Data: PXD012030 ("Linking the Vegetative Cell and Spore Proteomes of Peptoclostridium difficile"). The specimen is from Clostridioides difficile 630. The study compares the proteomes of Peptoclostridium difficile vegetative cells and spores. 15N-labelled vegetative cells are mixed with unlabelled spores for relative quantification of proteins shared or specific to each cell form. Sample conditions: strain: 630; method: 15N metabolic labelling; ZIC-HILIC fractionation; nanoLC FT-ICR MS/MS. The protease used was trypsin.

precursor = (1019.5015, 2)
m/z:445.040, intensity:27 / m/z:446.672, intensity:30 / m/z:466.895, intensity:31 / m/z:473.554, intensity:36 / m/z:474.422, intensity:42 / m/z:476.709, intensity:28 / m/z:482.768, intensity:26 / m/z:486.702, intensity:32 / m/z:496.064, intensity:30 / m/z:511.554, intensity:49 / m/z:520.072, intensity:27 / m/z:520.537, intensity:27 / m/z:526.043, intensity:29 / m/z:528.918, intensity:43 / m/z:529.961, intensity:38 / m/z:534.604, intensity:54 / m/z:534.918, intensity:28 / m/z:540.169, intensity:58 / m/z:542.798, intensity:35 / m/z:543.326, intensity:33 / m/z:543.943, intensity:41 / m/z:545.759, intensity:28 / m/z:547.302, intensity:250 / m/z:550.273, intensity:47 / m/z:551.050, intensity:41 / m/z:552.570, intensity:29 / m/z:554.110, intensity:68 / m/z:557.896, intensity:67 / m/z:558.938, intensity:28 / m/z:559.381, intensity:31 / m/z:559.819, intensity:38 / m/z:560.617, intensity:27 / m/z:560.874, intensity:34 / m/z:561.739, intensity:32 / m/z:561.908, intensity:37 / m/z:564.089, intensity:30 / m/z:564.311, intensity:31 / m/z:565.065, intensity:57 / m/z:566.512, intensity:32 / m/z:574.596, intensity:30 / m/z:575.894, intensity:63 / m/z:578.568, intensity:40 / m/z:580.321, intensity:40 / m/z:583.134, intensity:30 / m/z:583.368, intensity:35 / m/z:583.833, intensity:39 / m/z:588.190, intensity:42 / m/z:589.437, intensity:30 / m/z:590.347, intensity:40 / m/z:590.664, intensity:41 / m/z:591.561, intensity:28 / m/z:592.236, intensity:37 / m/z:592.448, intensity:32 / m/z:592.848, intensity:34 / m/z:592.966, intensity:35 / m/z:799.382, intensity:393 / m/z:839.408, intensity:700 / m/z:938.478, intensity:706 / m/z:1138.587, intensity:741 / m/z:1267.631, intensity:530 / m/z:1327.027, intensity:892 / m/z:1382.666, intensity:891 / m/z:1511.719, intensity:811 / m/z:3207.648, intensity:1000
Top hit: DLNLAEDESLVYEGLMAR, probability 90%
PTMs: none
Chemical formula: C87H140N22O32S
Calculated monoisotopic mass: 2036.9725 Da
Precursor error: +7.8 ppm
Share of listed intensity explained: 52%
From protein: PTS system, fructose-like IIA component (CD630_24880, Q182H5)
Species: Clostridioides difficile
Residues the ladder does not order: D1-A5, S9-L10, Y12-E13, G14-R18
Annotation: 547.302 is y5, 839.408 is y7, 938.478 is y8, 1138.587 is y10, 1267.631 is y11, 1382.666 is y12, 1511.719 is y13